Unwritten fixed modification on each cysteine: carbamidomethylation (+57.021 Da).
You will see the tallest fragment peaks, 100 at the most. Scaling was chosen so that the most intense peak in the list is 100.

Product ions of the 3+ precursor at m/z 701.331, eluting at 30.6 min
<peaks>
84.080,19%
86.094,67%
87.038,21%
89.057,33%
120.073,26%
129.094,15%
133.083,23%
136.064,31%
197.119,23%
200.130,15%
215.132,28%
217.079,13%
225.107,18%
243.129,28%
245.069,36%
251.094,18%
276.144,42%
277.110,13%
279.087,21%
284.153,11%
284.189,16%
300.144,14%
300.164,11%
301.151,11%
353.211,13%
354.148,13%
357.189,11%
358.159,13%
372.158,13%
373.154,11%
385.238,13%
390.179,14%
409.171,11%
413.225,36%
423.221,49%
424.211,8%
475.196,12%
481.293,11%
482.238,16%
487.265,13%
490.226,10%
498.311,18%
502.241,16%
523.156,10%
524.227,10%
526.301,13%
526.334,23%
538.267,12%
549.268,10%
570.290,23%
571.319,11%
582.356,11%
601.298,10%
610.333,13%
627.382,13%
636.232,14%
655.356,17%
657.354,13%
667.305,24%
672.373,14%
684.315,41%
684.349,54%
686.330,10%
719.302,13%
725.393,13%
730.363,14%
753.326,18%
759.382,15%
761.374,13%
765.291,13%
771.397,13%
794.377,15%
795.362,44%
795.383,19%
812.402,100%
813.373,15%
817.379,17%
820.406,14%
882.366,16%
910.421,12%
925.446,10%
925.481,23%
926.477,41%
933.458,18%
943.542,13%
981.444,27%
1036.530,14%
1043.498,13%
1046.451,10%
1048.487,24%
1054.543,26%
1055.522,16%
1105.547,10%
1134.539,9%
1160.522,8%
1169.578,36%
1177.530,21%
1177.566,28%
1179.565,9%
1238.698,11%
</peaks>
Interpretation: LGIEIEDYDELQNFFEK
Certainty: strong, 90%
Runners-up: none
PTMs: none
Peak assignments: 423.221 is y3; 570.290 is y4; 812.402 is y6; 925.481 is y7; 655.356 is b6; 933.458 is b8; 1048.487 is b9; 1177.530 is b10; 667.305 is y5-NH3; 794.377 is y6-H2O; 795.362 is y6-NH3; 1036.530 is y8-H2O; 390.179 is internal QNF; 84.080 is imm(K-NH3); 86.094 is imm(L/I)

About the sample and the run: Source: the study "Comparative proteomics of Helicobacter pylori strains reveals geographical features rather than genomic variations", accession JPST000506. Experimental condition: organism: Helicobacter pylori. Protease used: trypsin.